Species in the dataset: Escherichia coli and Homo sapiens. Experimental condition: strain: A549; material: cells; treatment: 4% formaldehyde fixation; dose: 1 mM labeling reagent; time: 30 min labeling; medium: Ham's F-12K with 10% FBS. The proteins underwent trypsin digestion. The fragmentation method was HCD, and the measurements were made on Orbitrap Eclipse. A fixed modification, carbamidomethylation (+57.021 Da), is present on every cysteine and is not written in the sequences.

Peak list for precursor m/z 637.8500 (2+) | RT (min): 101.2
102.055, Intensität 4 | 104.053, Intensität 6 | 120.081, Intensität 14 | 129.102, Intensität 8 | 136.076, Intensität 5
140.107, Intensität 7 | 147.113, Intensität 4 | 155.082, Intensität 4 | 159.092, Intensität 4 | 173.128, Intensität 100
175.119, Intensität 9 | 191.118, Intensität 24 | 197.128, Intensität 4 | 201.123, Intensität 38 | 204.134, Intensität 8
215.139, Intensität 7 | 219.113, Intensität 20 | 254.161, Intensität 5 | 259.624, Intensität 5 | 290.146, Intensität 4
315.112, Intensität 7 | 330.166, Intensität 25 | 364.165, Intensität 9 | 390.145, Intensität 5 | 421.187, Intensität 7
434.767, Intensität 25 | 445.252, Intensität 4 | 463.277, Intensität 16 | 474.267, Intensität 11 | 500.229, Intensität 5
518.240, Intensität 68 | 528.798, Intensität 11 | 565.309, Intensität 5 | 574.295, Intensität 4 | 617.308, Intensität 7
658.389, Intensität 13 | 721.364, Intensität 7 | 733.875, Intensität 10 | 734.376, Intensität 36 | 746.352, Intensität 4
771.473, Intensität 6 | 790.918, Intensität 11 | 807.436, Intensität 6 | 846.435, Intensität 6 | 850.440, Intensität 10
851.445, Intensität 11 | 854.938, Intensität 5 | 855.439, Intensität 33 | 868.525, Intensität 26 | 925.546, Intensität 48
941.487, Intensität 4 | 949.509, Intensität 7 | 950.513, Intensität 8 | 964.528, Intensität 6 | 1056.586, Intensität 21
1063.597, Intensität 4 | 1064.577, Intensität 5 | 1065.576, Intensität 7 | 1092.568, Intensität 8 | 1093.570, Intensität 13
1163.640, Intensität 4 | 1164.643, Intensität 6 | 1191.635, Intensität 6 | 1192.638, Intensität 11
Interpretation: AFMGPLK[Propionyl]K[Propionyl]DR (very likely)
Modifications: propionylation on K7 and propionylation on K8; Formula: C58H95N15O15S; Bond coverage: 8 of 9; Order not shown by the fragments: A1-F2
Explained peaks: 175.119: y1 +R; 290.146: y2 +D; 474.267: y3 +K[Propionyl]; 658.389: y4 +K[Propionyl]; 771.473: y5 +L; 868.525: y6 +P; 434.767: y6++; 925.546: y7 +G; 463.277: y7++; 1056.586: y8 +M; 528.798: y8++; 219.113: b2 +AF; 617.308: b6; 191.118: a2; 104.053: imm(M); 120.081: imm(F)